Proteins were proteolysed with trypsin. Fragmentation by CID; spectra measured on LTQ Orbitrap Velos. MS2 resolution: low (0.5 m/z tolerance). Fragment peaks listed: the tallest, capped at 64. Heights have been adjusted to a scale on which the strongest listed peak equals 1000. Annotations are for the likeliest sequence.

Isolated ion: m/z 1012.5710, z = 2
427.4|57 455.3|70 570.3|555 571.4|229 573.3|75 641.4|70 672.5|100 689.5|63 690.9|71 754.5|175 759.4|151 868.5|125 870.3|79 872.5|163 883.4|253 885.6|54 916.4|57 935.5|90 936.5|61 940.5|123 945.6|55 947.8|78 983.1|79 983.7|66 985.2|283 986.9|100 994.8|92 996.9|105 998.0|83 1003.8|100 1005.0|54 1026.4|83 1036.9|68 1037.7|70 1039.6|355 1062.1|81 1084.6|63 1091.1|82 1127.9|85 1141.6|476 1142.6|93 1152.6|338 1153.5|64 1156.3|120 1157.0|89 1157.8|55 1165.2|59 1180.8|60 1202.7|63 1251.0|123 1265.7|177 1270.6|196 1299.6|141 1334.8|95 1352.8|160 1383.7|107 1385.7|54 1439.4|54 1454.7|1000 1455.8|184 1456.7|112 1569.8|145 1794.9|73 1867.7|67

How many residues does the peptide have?
Number of residues: 17.

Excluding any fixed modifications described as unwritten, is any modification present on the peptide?
Yes, list a TMT 6/10/11-plex tag on the N-terminus.

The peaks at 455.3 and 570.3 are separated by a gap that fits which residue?
The residue matching the gap of 115.0 is aspartate (D), residue mass 115.0.

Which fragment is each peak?
672.5  y6
759.4  y7
872.5  y8
1084.6  y10
1141.6  y11
1270.6  y12
1383.7  y13
1454.7  y14
1569.8  y15
455.3  b2
570.3  b3
641.4  b4
754.5  b5
883.4  b6
940.5  b7
1039.6  b8
1152.6  b9
1265.7  b10
1352.8  b11
1334.8  b11-H2O
427.4  a2
1003.8  prec-H2O 2+
571.4  b3 isotope
1142.6  y11 isotope
1153.5  b9 isotope
1455.8  y14 isotope

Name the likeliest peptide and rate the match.
(tmt)-PQDALEGVILSPSLEAR, 0.99

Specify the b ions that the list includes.
b2, b3, b4, b5, b6, b7, b8, b9, b10 and b11.